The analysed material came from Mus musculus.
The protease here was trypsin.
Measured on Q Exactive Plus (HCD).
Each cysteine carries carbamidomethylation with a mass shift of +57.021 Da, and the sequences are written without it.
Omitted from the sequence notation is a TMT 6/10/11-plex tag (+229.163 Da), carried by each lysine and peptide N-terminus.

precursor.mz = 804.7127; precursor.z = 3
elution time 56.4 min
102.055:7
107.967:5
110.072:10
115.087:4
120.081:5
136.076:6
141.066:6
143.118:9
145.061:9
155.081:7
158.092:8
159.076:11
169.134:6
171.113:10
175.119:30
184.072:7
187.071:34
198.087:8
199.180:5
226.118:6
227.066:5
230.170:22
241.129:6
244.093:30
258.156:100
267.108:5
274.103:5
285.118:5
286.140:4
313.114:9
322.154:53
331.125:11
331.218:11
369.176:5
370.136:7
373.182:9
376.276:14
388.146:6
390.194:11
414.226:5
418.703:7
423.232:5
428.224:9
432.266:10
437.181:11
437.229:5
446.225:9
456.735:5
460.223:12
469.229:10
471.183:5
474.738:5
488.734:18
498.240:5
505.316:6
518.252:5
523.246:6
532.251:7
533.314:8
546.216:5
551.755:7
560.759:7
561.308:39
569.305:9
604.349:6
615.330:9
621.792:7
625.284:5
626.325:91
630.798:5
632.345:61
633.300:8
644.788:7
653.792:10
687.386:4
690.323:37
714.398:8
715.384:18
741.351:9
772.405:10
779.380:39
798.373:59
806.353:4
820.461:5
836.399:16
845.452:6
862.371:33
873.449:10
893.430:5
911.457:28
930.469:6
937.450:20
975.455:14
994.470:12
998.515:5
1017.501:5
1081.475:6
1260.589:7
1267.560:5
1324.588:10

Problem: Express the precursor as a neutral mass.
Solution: Multiplying (m/z − 1.00728) by 3 gives a neutral mass of 2411.116 Da.

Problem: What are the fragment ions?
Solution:
175.119	y1 +R
322.154	y2 +M(ox)
437.181	y3 +D
633.300	y5 +PV
690.323	y6 +G
862.371	y8 +GD
975.455	y9 +L
331.218	b1 +T
432.266	b2 +T
561.308	b3 +E
632.345	b4 +A
779.380	b5 +M(ox)
836.399	b6 +G
937.450	b7 +T
994.470	b8 +G
1267.560	b11 +SGE
1324.588	b12 +G
158.092	y1-NH3
258.156	y2-CH4SO
373.182	y3-CH4SO
569.305	y5-CH4SO
626.325	y6-CH4SO
741.351	y7-CH4SO
798.373	y8-CH4SO
911.457	y9-CH4SO
715.384	b5-CH4SO
772.405	b6-CH4SO
873.449	b7-CH4SO
930.469	b8-CH4SO
1017.501	b9-CH4SO
1260.589	b12-CH4SO
533.314	a3
604.349	a4
244.093	int. GEG
274.103	int. SGE
286.140	int. LGD
331.125	int. GSGE
369.176	int. DGPV
102.055	imm(E)
230.170	tag ion

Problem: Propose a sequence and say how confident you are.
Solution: TTEAM(ox)GTGSGEGLLGDGPVDM(ox)R (0.99)

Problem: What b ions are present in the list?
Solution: b1, b2, b3, b4, b5, b6, b7, b8, b11 and b12.